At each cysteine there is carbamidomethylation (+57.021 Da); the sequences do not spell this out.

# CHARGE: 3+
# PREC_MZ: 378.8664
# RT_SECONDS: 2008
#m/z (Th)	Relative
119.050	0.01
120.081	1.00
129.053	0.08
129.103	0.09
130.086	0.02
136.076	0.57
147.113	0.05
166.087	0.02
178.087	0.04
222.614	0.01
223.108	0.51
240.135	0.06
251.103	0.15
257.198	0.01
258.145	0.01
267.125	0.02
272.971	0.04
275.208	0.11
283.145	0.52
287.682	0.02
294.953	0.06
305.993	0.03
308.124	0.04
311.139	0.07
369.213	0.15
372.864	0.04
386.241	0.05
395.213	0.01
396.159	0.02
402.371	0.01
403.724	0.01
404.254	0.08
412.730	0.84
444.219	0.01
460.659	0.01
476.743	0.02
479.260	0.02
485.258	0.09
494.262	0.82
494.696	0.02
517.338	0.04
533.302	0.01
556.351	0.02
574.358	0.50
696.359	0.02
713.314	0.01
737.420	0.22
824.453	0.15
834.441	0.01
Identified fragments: 147.113 (y1 +K), 275.208 (y2 +K), 404.254 (y3 +E), 517.338 (y4 +L), 574.358 (y5 +G), 287.682 (y5++), 737.420 (y6 +Y), 369.213 (y6++), 824.453 (y7 +S), 412.730 (y7++), 494.262 (y8++ +Y), 311.139 (b2 +FY), 129.103 (y1-H2O), 130.086 (y1-NH3), 257.198 (y2-H2O), 386.241 (y3-H2O), 556.351 (y5-H2O), 403.724 (y7-H2O++), 485.258 (y8-H2O++), 283.145 (a2), 372.864 (precursor-H2O+++), 223.108 (internal YS-CO), 240.135 (internal EK-H2O), 251.103 (internal YS), 258.145 (internal EK), 308.124 (internal SYG), 120.081 (F immonium), 136.076 (Y immonium)
Proposed peptide: FYSYGLEKK [confident]
Formula: C55H79N11O15
Error: +1.5 ppm
Backbone bonds with an ion: 8 of 8
Taxon: Homo sapiens
Measured neutral mass: 1133.577 Da

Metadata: This sample is of Homo sapiens origin. The digesting enzyme was trypsin. The fragments were produced by HCD.